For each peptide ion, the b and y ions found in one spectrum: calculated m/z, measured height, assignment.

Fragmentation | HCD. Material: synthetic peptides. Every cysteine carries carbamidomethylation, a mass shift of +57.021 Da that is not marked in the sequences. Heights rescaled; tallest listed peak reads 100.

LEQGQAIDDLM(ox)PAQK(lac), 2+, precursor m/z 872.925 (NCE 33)
219.134 35 y1+
243.134 9 b2+
347.193 33 y2+
371.193 7 b3+
418.230 11 y3+
428.214 8 b4+
515.282 100 y4+
627.310 12 b6+
662.318 5 y5+
740.394 6 b7+
970.448 10 b9+
1083.532 5 b10+

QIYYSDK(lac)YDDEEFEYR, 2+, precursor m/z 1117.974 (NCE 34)
175.119 54 y1+
242.150 75 b2+
338.182 78 y2+
405.213 42 b3+
467.225 17 y3+
614.293 26 y4+
743.336 32 y5+
872.378 74 y6+
987.405 67 y7+
1102.432 64 y8+
1265.496 100 y9+
1465.612 77 y10+
1580.639 37 y11+
1667.671 70 y12+
1830.734 26 y13+
1993.797 16 y14+

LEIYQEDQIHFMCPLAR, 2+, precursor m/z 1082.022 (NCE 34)
175.119 40 y1+
243.134 100 b2+
246.156 8 y2+
356.218 29 b3+
359.240 15 y3+
456.293 37 y4+
516.249 13 y8++
519.281 7 b4+
616.324 32 y5+
747.364 37 y6+
891.409 8 b7+
894.432 77 y7+
904.416 17 y14++
960.958 5 y15++
1019.468 10 b8+
1031.491 99 y8+
1132.552 6 b9+
1144.575 26 y9+
1269.611 5 b10+
1272.634 31 y10+
1387.661 23 y11+
1416.679 5 b11+
1516.703 26 y12+
1644.762 12 y13+
1807.825 12 y14+

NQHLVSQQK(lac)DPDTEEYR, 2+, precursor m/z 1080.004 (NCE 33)
175.119 23 y1+
243.109 5 b2+
338.182 15 y2+
380.168 53 b3+
467.225 7 y3+
493.252 26 b4+
592.320 18 b5+
697.315 34 y5+
909.395 100 y7+
958.953 7 y15++
1024.422 7 y8+
1224.538 7 y9+
1250.612 5 b10+
1352.596 10 y10+
1480.655 5 y11+
1567.687 29 y12+
1666.755 16 y13+
1779.840 8 y14+

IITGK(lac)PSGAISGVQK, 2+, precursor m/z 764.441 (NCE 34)
147.113 17 y1+
227.175 10 b2+
275.171 3 y2+
328.223 2 b3+
374.240 100 y3+
431.261 5 y4+
518.293 8 y5+
572.322 2 y11++
631.377 3 y6+
702.414 2 y7+
759.436 3 y8+
846.468 2 y9+
943.521 59 y10+
1143.637 2 y11+
1200.658 4 y12+
1301.706 9 y13+

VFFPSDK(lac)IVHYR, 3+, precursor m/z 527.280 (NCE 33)
175.119 55 y1+
247.144 47 b2+
338.182 22 y2+
475.241 43 y3+
545.288 18 y8++
574.310 44 y4+
593.814 100 y9++
667.349 14 y10++
687.394 27 y5+
887.510 22 y6+
1002.537 16 y7+
1089.569 52 y8+

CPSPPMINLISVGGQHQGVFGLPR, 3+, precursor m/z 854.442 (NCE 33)
175.119 23 y1+
258.091 42 b2+
272.172 30 y2+
345.123 100 b3+
442.175 7 b4+
442.277 20 y4+
505.780 14 y9++
589.346 23 y5+
598.320 4 y11++
626.831 8 y12++
670.269 7 b6+
676.365 10 y13++
688.414 6 y6+
719.881 17 y14++
745.436 45 y7+
776.423 12 y15++
783.353 5 b7+
832.965 6 y16++
844.916 4 b16++
873.494 37 y8+
889.987 16 y17++
897.396 9 b8+
946.529 14 y18++
1010.553 23 y9+
1012.049 6 y19++
1060.575 36 y20++
1109.102 74 y21++
1123.564 4 b10+
1138.612 10 y10+
1152.618 7 y22++
1195.633 15 y11+
1252.655 62 y12+
1351.723 22 y13+
1366.686 9 b13+
1438.755 61 y14+
1551.839 22 y15+
1778.966 6 y17+

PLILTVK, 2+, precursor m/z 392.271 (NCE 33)
147.113 13 y1+
211.144 3 b2+
347.229 100 y3+
460.313 32 y4+
538.360 3 b5+
573.397 63 y5+
686.481 11 y6+

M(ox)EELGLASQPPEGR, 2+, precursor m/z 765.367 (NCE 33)
175.119 64 y1+
232.140 17 y2+
277.085 37 b2+
406.128 43 b3+
458.236 13 y4+
555.289 100 y5+
770.379 27 y7+
841.416 41 y8+
954.500 20 y9+
1011.522 79 y10+
1124.606 27 y11+
1253.648 12 y12+

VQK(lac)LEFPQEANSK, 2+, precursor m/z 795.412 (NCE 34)
147.113 53 y1+
228.134 100 b2+
234.145 18 y2+
419.225 38 y4+
428.250 97 b3+
773.379 96 y7+
920.447 40 y8+
1049.490 24 y9+
1162.574 29 y10+

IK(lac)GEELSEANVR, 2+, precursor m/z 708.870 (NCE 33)
175.119 7 y1+
274.187 2 y2+
314.207 16 b2+
371.229 5 b3+
388.230 2 y3+
459.267 7 y4+
500.271 2 b4+
588.310 5 y5+
629.314 2 b5+
652.328 5 y11++
675.342 21 y6+
788.426 17 y7+
917.469 17 y8+
1029.510 1 b9+
1046.511 10 y9+
1103.533 100 y10+
1303.649 7 y11+

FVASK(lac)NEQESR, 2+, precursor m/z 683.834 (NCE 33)
175.119 7 y1+
247.144 36 b2+
262.151 12 y2+
318.181 7 b3+
360.190 1 b6++
391.194 7 y3+
405.213 1 b4+
481.731 3 y7++
519.252 9 y4+
525.247 3 y8++
560.765 2 y9++
648.295 12 y5+
762.338 39 y6+
962.454 18 y7+
1049.486 49 y8+
1120.523 100 y9+
1219.591 3 y10+

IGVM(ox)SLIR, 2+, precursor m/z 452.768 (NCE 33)
171.113 30 b2+
175.119 40 y1+
270.181 8 b3+
288.203 13 y2+
318.181 8 y5++
367.715 6 y6++
401.287 10 y3+
417.217 1 b4+
488.319 76 y4+
504.249 2 b5+
617.333 5 b6+
635.354 79 y5+
734.423 14 y6+
791.444 100 y7+